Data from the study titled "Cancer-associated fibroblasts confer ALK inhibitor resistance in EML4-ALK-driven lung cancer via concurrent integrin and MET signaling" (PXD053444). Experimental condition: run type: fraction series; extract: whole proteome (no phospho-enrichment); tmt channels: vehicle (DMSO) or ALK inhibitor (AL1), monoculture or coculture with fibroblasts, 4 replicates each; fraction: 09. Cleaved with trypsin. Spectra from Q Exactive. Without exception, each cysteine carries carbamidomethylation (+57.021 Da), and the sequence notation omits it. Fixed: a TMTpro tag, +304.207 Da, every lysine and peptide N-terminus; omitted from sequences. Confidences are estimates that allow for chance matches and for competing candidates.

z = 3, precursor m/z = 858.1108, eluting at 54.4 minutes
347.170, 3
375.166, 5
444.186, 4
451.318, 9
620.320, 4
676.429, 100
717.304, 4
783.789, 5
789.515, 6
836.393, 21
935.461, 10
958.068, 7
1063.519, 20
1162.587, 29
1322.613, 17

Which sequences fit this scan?
1. EADTDVQVCPNYSIPQK, almost certain

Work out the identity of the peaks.
int. PNY (375.17), y_1 (451.32), b_3 (620.32), y_3 (676.43), y_4 (789.52), b_5 (836.39), b_6 (935.46), b_7 (1063.52), b_8 (1162.59), b_9 (1322.61)

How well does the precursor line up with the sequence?
theoretical_mz=858.1118; error=-1.2 ppm.